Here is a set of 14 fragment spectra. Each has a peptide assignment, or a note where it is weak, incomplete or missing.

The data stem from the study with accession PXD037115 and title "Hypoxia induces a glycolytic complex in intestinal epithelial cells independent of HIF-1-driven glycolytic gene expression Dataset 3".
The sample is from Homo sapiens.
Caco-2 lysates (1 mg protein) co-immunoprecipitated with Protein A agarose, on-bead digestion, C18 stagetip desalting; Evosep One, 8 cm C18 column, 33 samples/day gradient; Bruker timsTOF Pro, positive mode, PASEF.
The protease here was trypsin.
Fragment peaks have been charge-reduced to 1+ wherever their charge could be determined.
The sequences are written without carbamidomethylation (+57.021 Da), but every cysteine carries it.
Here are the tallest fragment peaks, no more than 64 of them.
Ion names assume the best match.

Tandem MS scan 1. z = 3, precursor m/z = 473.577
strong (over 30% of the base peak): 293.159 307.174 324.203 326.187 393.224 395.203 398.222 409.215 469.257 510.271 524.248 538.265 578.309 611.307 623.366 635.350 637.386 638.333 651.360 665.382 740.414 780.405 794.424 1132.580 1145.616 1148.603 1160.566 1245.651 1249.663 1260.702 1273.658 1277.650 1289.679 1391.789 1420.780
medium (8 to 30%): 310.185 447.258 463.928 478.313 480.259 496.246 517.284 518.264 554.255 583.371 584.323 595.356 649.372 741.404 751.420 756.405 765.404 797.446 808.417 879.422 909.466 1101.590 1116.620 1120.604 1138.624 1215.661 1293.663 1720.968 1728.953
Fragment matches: nothing assigned
Putative IDs: unknown

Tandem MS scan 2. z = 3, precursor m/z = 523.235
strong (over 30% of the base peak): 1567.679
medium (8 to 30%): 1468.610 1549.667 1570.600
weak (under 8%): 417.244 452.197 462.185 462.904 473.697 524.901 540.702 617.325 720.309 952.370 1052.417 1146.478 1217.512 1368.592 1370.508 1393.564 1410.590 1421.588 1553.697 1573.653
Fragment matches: y3 +LER (417.24), y5 +EA (617.33), y10 (1146.48), y11 +A (1217.51), y12(3+) +H (452.20), y14 +GG (1468.61), b11(2+) (540.70), b14 +ALE (1393.56), p (1567.68)
Putative IDs:
  VGGHAAEYGAEALER + a potassium ion in place of a proton (+37.956 Da) (site open), probability 90%

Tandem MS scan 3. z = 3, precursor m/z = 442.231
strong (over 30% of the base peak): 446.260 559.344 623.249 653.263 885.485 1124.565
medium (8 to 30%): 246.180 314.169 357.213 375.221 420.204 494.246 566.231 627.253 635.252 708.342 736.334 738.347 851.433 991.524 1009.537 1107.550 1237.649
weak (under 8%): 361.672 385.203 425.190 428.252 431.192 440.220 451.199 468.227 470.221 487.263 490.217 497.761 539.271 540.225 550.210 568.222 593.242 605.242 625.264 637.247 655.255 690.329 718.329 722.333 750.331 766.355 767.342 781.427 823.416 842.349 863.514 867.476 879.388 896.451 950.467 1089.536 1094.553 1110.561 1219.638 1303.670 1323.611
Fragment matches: nothing assigned
Putative IDs: unidentified

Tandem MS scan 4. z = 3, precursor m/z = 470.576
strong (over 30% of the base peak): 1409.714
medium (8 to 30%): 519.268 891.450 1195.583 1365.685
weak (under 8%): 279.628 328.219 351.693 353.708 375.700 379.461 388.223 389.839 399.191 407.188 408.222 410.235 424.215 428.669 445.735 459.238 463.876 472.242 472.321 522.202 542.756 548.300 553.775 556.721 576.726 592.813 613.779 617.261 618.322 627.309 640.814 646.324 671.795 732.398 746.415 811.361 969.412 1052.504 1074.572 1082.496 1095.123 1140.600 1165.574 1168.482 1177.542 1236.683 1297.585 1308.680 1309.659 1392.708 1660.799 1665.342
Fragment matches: y4 (519.27), y7(2+) +PSD[+37.9469] (428.67), y8 +I (969.41), y9 +L (1082.50), y10 +I (1195.58), y11 +I (1308.68), b3 +TII (328.22), b8 (891.45), y11-17(2+) (646.32), p (1409.71)
Putative IDs:
  TIILIPSDLACR with a calcium ion in place of two protons (+37.947 Da); the site is not settled, probability 90%

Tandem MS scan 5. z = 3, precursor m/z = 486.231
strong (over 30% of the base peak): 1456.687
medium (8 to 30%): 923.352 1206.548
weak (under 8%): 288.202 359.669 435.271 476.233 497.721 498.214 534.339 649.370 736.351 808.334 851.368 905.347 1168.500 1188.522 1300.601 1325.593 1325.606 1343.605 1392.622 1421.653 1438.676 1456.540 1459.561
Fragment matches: y2 +LR (288.20), y3 +F (435.27), y4 +V (534.34), y5 +D (649.37), y10 (1206.55), y11 +H (1343.61), b7 (808.33), b8 +D (923.35), y10-18 (1188.52), y11-18 (1325.59), b8-18 (905.35), p (1456.69)
Putative IDs:
  LHSFLGDDVFLR with a calcium ion in place of two protons (+37.947 Da) (unlocalised), probability 90%

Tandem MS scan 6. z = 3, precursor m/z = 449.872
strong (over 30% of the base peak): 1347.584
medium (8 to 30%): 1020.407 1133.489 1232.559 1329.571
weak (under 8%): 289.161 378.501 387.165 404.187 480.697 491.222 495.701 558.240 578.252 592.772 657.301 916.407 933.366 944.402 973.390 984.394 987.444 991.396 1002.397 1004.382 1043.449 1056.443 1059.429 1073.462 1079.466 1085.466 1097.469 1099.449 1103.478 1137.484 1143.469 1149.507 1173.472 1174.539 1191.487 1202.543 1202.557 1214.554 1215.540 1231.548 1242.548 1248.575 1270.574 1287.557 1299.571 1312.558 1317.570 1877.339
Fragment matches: nothing assigned
Putative IDs: no confident match

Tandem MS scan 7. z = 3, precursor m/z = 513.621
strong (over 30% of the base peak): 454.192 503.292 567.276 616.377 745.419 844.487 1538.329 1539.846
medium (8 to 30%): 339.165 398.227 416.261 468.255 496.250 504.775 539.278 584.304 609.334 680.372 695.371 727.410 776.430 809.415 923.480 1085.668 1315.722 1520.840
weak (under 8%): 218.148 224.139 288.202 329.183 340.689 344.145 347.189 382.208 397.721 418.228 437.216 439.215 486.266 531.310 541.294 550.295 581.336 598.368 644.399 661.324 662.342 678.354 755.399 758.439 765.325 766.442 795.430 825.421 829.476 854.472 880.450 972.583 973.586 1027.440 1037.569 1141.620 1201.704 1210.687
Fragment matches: y2 +LR (288.20), y3 +Q (416.26), y4 +S (503.29), y5 +L (616.38), y6 +E (745.42), y7 +V (844.49), y8 +K (972.58), y9 +L (1085.67), b3 +QLD[-18.0106] (339.17), b4 +D (454.19), b5 +L (567.28), b6 +K (695.37), b7(2+) +V (397.72), b8 +E (923.48), y4-17 (486.27), y5-18 (598.37), y6-18 (727.41), b2-18 (224.14), b7-18 (776.43), a5 (539.28), int LSQ (329.18), int LD[-18.0106]DL (439.22)
Putative IDs:
  QLD[-18.0106]DLKVELSQLR, probability 40%
  QLDD[-18.0106]LKVELSQLR, probability 35%
  another sequence or form, probability 25%
The doubt is over which residue is modified.

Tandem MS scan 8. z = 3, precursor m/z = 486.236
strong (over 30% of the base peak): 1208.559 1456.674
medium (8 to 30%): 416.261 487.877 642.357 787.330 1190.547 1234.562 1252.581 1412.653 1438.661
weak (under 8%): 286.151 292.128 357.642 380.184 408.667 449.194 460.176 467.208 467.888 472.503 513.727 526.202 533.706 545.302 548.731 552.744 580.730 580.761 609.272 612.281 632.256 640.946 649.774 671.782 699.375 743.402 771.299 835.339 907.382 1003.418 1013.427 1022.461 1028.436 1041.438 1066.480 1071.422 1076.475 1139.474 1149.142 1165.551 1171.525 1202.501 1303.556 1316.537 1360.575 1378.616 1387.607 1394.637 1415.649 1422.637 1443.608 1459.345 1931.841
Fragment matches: y3 +LQR (416.26), y4 +E (545.30), y5 +P (642.36), y6 +T (743.40), y9 +VAD[+37.9559] (1066.48), y10 +V (1165.55), y11 +S (1252.58), b3 +GFS (292.13), b10 (1041.44), y2-17 (286.15), y11-18 (1234.56), a10 (1013.43), p (1456.67)
Putative IDs:
  GFSVVADTPELQR and a potassium ion in place of a proton (+37.956 Da), position not fixed by the fragments, probability 90%

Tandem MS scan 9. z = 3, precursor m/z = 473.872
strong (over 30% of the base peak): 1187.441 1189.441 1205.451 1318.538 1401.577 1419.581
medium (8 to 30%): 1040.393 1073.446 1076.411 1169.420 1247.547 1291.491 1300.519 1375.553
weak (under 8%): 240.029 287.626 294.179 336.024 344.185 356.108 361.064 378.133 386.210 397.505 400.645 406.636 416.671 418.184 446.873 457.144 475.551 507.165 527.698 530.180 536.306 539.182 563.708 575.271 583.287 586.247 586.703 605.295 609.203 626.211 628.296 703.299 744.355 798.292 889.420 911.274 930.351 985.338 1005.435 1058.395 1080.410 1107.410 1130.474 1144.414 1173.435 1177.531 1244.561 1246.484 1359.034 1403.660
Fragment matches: y2 +FK (294.18), y4 +EL (536.31), y5 +E[+37.9559] (703.30), y6(2+) +E (416.67), y8 +ED (1076.41), y9 +E (1205.45), y10 +L (1318.54), b3 +TLE (344.19), y7-17 (930.35), y8-18 (1058.40), y9-18 (1187.44), y10-18 (1300.52), p (1419.58)
Putative IDs:
  TLEEDEEELFK with a potassium ion in place of a proton (+37.956 Da) (unlocalised), probability 90%

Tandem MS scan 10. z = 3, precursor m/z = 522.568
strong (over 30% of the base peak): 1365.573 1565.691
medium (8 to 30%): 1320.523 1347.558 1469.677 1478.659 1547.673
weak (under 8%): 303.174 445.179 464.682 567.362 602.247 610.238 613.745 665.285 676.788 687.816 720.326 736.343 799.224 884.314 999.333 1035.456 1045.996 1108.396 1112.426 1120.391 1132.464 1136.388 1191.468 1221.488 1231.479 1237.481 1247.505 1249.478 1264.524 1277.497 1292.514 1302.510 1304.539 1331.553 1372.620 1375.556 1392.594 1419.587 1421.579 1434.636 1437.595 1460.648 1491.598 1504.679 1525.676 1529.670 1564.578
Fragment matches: y5 (567.36), y6 +D[+37.9469] (720.33), y8 +WE (1035.46), y10 +ND (1264.52), y11 +T (1365.57), y12 +L (1478.66), b8 (999.33), b9 +H (1136.39), b10 +L (1249.48), b11 +A (1320.52), b12 +V (1419.59), y9-18 (1132.46), y10-17 (1247.51), y11-18 (1347.56), y12-18 (1460.65), b10-18 (1231.48), b11-18 (1302.51), a9 (1108.40), a10 (1221.49), a11 (1292.51), p (1565.69)
Putative IDs:
  SLTNDWEDHLAVK with a calcium ion in place of two protons (+37.947 Da) (unlocalised), probability 90%

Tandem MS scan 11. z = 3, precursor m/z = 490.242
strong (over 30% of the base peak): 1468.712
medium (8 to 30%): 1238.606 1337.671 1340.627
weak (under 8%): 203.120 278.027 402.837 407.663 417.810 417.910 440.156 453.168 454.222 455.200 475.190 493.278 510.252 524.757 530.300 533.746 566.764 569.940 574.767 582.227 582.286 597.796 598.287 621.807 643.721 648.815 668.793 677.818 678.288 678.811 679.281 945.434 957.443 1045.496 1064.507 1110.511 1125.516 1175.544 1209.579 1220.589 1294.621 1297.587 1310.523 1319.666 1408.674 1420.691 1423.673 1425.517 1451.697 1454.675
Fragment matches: nothing assigned
Putative IDs: no peptide assigned

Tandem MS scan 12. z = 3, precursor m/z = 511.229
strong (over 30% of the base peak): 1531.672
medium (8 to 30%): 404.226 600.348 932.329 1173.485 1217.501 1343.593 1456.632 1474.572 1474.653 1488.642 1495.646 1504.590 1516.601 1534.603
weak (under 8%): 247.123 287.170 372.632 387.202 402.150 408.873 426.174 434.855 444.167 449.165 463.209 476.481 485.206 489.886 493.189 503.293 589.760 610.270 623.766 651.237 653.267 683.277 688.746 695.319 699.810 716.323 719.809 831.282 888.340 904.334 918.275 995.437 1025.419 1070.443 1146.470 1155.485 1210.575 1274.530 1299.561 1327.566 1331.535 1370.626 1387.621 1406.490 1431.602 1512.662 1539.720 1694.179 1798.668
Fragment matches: y3 +QTR (404.23), y4 +V (503.29), y5 +P (600.35), y9 (1070.44), y10 +F (1217.50), y12 +GI (1387.62), y12(3+) (463.21), y13 +S (1474.65), b8 (831.28), b9 +T (932.33), y3-17 (387.20), y13-18 (1456.63), a9 (904.33), p (1531.67)
Putative IDs:
  GSGIFDESTPVQTR plus a calcium ion in place of two protons (+37.947 Da), site not determined, probability 90%

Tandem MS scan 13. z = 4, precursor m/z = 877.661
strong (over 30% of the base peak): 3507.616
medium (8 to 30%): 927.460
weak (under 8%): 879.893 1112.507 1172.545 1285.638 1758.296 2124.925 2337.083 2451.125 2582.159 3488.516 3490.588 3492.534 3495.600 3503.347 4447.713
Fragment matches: y7 (927.46), y18(2+) (1112.51), y19 +L (2337.08), b22 (2451.13)
Putative IDs:
  EDGPSVFGSFFLQHCVTMNTPVEKLTDYCK at M+1, probability 60%
  another sequence or form, probability 40%

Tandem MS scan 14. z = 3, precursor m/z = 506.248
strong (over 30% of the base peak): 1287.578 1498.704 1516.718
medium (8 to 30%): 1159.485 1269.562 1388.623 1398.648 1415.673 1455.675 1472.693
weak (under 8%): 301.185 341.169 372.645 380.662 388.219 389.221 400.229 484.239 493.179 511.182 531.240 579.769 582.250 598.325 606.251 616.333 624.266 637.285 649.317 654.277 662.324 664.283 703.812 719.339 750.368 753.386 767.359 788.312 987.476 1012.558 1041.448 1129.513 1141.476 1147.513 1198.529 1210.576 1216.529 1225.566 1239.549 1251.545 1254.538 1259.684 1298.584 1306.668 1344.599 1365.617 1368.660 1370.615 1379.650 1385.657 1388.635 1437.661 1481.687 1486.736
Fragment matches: y3 +PGK (301.19), y4 +S (388.22), y6 +LD[+37.9559] (654.28), y7 +L (767.36), y10(2+) +VYE (579.77), y11 +E (1287.58), y12 +K (1415.67), b6 (750.37), b9 +LLD[+37.9559] (1129.51), b10 +S (1216.53), b12 +PG (1370.62), y9-18 (1041.45), y11-18 (1269.56), y12-17 (1398.65), b10-18 (1198.53), p (1516.72)
Putative IDs:
  TKEVYELLDSPGK plus a potassium ion in place of a proton (+37.956 Da), site not determined, probability 90%